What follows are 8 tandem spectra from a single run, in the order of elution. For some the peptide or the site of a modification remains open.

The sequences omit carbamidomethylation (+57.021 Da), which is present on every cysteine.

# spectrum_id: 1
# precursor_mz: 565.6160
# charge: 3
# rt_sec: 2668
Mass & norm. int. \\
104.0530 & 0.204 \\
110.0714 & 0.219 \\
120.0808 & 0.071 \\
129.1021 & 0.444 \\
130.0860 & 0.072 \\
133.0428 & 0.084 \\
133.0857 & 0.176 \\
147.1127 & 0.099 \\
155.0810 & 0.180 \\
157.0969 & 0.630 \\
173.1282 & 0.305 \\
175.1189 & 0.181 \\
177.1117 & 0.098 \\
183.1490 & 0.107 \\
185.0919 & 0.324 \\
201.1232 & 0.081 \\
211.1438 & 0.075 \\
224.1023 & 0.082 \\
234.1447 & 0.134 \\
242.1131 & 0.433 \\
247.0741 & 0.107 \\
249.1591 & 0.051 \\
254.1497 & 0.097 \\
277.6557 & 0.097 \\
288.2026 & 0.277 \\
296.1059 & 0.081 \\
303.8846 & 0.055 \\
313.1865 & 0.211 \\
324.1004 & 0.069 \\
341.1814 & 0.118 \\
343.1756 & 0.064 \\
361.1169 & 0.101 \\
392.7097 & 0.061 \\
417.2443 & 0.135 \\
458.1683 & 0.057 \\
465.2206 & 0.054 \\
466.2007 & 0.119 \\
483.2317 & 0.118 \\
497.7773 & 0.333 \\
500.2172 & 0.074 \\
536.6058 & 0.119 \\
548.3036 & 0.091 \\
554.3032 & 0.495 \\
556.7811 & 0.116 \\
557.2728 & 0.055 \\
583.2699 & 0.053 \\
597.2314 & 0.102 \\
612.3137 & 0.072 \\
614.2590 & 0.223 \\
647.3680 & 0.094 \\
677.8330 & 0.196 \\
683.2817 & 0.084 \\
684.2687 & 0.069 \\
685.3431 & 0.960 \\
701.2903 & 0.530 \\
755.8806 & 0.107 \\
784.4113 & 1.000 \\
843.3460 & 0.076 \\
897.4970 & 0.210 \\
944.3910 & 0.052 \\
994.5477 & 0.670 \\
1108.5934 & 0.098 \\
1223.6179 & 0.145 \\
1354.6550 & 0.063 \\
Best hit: unknown
Measured neutral mass: 1693.826 Da

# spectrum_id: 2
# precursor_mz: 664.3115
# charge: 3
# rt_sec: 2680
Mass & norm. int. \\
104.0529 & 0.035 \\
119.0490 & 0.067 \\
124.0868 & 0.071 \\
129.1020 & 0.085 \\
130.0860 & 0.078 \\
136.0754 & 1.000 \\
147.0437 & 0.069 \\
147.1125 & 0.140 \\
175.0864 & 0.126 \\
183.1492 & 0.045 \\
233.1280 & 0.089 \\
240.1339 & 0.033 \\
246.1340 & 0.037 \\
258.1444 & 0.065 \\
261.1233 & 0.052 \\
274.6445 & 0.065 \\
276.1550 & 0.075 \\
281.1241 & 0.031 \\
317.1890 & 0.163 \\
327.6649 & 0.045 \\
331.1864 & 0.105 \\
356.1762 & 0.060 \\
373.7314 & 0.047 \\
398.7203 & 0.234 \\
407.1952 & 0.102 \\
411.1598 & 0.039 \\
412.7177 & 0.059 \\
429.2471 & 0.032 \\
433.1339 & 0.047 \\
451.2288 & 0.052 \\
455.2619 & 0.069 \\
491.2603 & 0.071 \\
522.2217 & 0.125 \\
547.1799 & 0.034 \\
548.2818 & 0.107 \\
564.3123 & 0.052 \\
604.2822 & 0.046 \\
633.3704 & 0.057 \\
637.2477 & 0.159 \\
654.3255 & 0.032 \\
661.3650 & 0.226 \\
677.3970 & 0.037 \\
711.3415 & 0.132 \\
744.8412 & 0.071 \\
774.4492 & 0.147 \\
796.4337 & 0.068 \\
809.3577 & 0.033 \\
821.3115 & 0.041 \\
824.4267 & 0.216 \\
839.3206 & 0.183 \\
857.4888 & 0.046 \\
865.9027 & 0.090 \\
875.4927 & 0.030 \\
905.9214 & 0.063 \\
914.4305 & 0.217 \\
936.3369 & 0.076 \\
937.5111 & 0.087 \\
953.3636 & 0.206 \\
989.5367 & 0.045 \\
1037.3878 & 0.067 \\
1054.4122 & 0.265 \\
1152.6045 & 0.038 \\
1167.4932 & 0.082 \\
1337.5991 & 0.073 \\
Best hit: unidentified
Measured neutral mass: 1989.913 Da

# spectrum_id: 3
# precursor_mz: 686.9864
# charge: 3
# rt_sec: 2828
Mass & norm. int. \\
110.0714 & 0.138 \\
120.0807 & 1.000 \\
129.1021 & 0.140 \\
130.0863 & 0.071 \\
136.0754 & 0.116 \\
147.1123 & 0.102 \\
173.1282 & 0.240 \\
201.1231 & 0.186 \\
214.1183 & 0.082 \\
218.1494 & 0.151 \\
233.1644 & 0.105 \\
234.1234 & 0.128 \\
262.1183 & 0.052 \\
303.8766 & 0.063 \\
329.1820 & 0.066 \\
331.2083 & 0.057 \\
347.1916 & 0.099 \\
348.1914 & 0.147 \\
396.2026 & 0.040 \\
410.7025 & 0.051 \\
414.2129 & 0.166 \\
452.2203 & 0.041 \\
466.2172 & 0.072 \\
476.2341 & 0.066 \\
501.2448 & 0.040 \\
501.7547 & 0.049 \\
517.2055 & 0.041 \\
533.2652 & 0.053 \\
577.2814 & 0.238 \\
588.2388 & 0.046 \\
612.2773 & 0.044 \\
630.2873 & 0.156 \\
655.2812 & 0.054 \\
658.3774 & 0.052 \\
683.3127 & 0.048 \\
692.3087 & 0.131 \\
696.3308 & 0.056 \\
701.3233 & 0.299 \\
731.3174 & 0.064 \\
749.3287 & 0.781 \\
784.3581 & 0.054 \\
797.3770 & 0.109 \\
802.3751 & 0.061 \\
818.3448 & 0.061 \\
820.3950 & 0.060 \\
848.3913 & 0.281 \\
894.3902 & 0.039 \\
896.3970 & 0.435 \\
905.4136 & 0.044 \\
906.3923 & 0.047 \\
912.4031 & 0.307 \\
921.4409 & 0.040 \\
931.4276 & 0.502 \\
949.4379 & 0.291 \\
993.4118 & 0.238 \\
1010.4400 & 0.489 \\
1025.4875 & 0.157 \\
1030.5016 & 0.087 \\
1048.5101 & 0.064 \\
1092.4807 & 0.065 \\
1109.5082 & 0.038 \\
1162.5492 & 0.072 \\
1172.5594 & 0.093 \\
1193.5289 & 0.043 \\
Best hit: unidentified
Measured neutral mass: 2057.937 Da

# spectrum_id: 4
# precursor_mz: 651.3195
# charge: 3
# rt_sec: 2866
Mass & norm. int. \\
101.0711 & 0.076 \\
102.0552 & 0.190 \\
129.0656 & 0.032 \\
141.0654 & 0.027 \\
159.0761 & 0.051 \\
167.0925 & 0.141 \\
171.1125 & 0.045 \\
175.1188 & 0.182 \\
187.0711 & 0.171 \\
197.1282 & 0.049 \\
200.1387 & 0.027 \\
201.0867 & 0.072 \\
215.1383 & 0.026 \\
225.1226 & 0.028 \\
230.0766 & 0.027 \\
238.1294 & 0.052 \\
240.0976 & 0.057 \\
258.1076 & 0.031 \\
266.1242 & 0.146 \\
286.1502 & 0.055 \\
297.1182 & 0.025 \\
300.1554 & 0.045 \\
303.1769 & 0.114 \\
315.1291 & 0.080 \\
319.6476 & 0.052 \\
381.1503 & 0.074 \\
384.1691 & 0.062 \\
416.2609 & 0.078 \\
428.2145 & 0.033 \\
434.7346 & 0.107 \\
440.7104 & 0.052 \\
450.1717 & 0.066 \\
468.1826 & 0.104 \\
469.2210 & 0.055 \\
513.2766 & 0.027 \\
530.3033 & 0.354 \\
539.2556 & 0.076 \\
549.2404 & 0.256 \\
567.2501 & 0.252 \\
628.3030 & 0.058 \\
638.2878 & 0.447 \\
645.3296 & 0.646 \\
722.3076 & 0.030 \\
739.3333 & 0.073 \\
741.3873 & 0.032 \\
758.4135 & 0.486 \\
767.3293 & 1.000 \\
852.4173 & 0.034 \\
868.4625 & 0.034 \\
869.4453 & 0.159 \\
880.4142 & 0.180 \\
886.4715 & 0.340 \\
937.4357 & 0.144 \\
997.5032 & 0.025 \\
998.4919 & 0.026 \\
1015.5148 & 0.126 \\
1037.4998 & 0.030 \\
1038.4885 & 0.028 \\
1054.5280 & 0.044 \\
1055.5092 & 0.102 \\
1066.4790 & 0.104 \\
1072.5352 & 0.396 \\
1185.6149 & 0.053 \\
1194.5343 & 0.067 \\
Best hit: not identified
Measured neutral mass: 1950.937 Da

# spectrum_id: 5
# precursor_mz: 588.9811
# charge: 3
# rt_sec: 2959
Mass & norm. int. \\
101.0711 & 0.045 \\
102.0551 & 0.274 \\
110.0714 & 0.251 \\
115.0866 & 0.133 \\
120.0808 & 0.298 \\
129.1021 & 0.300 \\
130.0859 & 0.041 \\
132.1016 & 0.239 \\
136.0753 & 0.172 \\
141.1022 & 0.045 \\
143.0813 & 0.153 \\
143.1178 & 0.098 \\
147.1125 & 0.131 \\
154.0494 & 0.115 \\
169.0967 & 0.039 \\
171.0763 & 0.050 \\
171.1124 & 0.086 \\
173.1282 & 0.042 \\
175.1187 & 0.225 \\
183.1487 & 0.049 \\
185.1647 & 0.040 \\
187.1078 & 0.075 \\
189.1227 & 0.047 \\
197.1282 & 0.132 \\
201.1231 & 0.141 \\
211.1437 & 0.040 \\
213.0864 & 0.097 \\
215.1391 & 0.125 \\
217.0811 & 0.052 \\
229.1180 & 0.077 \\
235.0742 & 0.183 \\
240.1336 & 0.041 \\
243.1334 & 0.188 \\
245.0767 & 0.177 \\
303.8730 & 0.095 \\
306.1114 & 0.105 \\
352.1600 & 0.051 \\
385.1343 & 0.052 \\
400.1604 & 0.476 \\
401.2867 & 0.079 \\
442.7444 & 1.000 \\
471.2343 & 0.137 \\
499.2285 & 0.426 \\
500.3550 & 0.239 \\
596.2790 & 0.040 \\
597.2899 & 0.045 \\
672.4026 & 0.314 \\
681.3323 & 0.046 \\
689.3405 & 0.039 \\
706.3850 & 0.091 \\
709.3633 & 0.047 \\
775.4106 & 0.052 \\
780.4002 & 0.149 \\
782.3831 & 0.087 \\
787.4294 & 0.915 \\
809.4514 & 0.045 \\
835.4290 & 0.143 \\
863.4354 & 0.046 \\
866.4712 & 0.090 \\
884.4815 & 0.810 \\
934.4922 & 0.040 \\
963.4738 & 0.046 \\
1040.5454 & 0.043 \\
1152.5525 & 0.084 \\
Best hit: no reliable match
Measured neutral mass: 1763.921 Da

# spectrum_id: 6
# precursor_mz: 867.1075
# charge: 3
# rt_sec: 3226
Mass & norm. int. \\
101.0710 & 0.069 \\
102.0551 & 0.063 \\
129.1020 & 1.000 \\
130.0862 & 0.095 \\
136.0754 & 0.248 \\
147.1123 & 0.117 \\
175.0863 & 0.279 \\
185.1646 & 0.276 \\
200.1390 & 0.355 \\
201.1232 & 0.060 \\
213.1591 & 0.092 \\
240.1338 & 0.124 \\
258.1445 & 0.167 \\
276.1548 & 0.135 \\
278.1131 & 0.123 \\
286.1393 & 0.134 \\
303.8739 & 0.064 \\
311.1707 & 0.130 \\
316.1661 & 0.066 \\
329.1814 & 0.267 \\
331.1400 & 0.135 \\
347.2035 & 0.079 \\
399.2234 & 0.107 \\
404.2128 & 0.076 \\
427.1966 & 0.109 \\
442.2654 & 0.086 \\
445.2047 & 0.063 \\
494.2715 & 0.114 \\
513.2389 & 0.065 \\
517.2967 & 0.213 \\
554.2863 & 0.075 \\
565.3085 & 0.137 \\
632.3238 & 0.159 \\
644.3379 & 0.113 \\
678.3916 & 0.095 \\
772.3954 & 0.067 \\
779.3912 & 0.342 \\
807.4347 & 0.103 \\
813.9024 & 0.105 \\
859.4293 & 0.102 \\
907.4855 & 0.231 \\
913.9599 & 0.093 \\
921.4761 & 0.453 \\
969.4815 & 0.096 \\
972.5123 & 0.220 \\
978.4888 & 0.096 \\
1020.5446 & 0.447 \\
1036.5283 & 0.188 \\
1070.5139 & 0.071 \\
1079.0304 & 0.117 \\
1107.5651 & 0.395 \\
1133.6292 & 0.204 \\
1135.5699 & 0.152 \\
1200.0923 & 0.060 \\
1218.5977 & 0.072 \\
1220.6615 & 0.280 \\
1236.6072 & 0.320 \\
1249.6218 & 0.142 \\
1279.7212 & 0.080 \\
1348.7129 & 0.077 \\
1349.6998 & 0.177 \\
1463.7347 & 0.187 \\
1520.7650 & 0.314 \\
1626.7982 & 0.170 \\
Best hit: none found
Measured neutral mass: 2598.301 Da

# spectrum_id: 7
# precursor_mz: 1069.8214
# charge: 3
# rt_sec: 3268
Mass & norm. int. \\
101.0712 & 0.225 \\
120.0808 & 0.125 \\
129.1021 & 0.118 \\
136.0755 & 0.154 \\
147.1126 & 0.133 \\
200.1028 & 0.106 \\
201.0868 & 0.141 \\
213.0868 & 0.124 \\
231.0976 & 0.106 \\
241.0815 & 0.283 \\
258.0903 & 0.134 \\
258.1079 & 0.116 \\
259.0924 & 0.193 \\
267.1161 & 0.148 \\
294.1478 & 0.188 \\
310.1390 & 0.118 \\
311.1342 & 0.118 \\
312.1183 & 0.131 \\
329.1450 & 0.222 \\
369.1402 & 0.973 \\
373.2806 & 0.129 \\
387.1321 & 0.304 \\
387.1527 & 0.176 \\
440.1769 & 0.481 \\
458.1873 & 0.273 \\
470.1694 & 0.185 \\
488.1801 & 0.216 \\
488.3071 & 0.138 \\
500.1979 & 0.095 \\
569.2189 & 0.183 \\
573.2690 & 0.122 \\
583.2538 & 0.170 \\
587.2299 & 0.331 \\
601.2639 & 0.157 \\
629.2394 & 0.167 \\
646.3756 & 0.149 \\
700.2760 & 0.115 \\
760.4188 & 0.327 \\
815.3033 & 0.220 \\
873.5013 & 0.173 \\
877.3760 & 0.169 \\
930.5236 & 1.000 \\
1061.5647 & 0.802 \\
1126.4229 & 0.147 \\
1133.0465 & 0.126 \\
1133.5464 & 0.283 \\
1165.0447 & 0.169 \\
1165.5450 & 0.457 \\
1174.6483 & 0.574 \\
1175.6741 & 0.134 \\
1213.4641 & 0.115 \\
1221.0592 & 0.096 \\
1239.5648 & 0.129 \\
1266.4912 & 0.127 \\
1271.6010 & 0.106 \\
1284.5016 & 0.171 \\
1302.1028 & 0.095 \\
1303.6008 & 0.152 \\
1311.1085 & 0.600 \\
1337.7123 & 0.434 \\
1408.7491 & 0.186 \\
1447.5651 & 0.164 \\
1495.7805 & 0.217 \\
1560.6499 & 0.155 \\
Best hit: unidentified
Measured neutral mass: 3206.442 Da

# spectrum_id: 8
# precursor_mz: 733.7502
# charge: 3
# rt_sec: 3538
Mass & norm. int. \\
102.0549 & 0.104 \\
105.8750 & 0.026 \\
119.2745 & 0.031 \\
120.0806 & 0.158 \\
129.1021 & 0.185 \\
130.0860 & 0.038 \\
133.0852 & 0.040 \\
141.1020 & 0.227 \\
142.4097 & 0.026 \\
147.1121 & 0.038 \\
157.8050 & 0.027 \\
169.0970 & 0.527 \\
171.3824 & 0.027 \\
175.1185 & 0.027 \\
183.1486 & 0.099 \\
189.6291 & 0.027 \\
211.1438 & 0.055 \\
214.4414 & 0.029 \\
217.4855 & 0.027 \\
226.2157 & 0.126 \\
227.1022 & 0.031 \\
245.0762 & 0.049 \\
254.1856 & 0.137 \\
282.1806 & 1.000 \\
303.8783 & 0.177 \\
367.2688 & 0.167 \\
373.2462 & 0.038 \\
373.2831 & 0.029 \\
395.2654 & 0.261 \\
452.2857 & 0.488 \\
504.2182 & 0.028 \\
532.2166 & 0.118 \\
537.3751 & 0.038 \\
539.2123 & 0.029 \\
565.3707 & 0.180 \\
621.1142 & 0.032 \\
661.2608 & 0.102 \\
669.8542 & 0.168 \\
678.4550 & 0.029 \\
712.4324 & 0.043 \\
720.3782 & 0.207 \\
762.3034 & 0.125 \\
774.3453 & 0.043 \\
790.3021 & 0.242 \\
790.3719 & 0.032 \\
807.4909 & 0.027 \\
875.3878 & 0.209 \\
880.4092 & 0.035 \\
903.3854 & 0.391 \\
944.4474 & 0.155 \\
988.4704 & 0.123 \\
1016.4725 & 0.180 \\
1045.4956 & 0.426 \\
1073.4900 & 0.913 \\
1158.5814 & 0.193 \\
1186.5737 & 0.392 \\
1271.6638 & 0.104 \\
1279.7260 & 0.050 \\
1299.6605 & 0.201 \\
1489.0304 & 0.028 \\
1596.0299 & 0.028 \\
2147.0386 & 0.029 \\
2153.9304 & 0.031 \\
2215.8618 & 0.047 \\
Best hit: no peptide assigned
Measured neutral mass: 2198.229 Da

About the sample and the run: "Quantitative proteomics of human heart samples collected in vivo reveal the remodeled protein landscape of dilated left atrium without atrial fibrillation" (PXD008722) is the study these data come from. In terms of species, the sample is from Homo sapiens. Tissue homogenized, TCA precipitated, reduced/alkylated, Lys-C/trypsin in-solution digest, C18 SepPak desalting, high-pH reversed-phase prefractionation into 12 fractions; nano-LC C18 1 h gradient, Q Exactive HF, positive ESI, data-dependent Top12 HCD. Experimental condition: material: right atrium biopsy; clinical group: mitral valve regurgitation; fraction: 2. The peptides result from digestion with trypsin. Ion dissociation was performed by HCD.